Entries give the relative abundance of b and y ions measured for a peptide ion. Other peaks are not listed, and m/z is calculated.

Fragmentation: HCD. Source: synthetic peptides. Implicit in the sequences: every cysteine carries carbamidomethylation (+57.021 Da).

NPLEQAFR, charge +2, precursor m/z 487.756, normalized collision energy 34
175.119;53 = y1
212.103;11 = b2
322.187;9 = y2
325.187;9 = b3
393.224;24 = y3
430.735;19 = y7++
454.230;4 = b4
521.283;35 = y4
650.326;100 = y5
763.410;47 = y6
860.462;5 = y7

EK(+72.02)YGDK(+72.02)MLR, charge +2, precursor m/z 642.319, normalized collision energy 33
175.119;16 = y1
288.203;8 = y2
330.166;14 = b2
419.243;7 = y3
477.739;5 = y7++
577.797;2 = y8++
619.360;21 = y4
734.387;10 = y5
791.408;62 = y6
954.471;100 = y7

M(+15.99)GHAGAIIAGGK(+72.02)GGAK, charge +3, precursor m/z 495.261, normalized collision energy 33
147.113;12 = y1
218.150;3 = y2
275.171;8 = y3
295.169;3 = y6++
323.680;6 = y7++
327.655;3 = b7++
332.193;26 = y4
342.123;5 = b3
359.198;5 = y8++
384.197;2 = b8++
413.160;6 = b4
470.182;3 = b5
532.309;9 = y5
541.219;48 = b6
589.330;18 = y6
646.352;84 = y7
654.303;100 = b7
717.389;86 = y8
767.387;19 = b8
830.473;9 = y9

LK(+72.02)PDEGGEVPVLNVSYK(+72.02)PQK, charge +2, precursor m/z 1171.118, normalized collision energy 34
147.113;9 = y1
275.171;3 = y2
314.207;26 = b2
372.224;57 = y3
572.340;17 = y4
735.404;7 = y5
769.373;4 = b7
822.436;19 = y6
921.504;10 = y7
997.484;7 = b9
1035.547;15 = y8
1148.631;14 = y9
1193.605;4 = b11
1247.699;4 = y10
1344.752;100 = y11
1443.821;11 = y12
1629.885;5 = y14

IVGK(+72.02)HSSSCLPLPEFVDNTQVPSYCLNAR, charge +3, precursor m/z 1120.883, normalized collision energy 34
175.119;100 = y1
246.156;16 = y2
607.356;25 = b5
694.388;40 = b6

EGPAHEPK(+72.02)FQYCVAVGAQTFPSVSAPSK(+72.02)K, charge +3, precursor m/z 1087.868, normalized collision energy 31
147.113;23 = y1
187.071;5 = b2
347.229;15 = y2
434.261;3 = y3
438.245;1 = y8++
486.772;5 = y9++
531.314;68 = y4
560.306;24 = y10++
597.283;12 = b10++
602.351;15 = y5
621.263;38 = b6
674.859;5 = y12++
678.815;33 = b11++
689.383;26 = y6
758.830;3 = b12++
788.422;9 = y15++
808.364;17 = b13++
873.475;14 = y17++
875.483;6 = y8
918.432;27 = b8
921.928;9 = b16++
972.536;100 = y9
1021.475;9 = b18++
1035.022;24 = y19++
1065.500;12 = b9
1119.604;34 = y10
1193.559;41 = b10
1220.652;11 = y11
1330.626;14 = b24++
1348.711;21 = y12
1356.622;6 = b11
1419.748;5 = y13
1476.769;37 = y14
1575.838;12 = y15
1686.758;3 = b14
1842.848;12 = b16

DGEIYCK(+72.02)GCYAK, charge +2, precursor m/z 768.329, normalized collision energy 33
147.113;9 = y1
173.056;27 = b2
218.150;10 = y2
302.098;100 = b3
381.213;11 = y3
415.182;10 = b4
578.246;1 = b5
598.265;11 = y5
995.414;1 = b8

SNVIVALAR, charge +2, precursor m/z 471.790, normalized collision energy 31
175.119;17 = y1
202.082;100 = b2
246.156;5 = y2
265.176;1 = y5++
301.151;37 = b3
321.719;1 = y6++
359.240;5 = y3
414.235;8 = b4
430.277;33 = y4
513.303;2 = b5
529.346;71 = y5
584.340;1 = b6
642.430;68 = y6
741.498;25 = y7

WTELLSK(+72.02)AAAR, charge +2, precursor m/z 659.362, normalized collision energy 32
175.119;100 = y1
288.134;8 = b2
294.677;1 = y5++
317.193;8 = y3
388.230;13 = y4
417.177;11 = b3
451.277;2 = y8++
530.261;6 = b4
572.306;4 = b10++
588.346;17 = y5
643.345;5 = b5
675.378;41 = y6
788.462;13 = y7
1030.589;13 = y9
1131.637;6 = y10

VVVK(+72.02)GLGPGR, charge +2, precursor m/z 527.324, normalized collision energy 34
175.119;34 = y1
199.144;48 = b2
232.140;1 = y2
298.213;4 = b3
329.193;8 = y3
378.722;12 = y7++
386.215;30 = y4
428.256;13 = y8++
477.790;2 = y9++
498.329;3 = b4
499.299;11 = y5
555.350;2 = b5
556.320;100 = y6
756.436;68 = y7
855.505;98 = y8
954.573;8 = y9

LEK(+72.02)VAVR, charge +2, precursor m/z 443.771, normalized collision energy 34
175.119;82 = y1
243.134;14 = b2
274.187;9 = y2
322.708;6 = y5++
345.224;46 = y3
443.250;11 = b3
444.293;67 = y4
644.409;100 = y5
773.452;67 = y6

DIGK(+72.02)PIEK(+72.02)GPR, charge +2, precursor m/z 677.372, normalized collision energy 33
175.119;5 = y1
229.118;12 = b2
272.172;1 = y2
286.140;3 = b3
329.193;3 = y3
434.748;7 = y7++
486.256;3 = b4
529.309;5 = y4
534.806;2 = y8++
590.316;3 = b10++
658.352;4 = y5
771.436;2 = y6
868.489;100 = y7
1068.605;1 = y8
1125.626;9 = y9

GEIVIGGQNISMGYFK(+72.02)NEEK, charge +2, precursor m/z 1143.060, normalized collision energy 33
147.113;10 = y1
187.071;26 = b2
276.155;9 = y2
300.155;100 = b3
399.224;38 = b4
405.198;4 = y3
512.308;6 = b5
519.241;26 = y4
569.329;77 = b6
719.357;26 = y5
866.425;30 = y6
1029.489;10 = y7
1086.510;37 = y8
1217.551;18 = y9
1304.583;49 = y10
1417.667;12 = y11
1531.710;8 = y12
1773.811;20 = y15
1886.895;7 = y16

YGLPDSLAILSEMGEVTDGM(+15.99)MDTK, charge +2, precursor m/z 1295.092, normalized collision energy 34
147.113;56 = y1
221.092;30 = b2
248.160;49 = y2
334.176;28 = b3
363.187;30 = y3
494.228;33 = y4
698.285;100 = y6
914.359;33 = y8
1546.607;25 = y14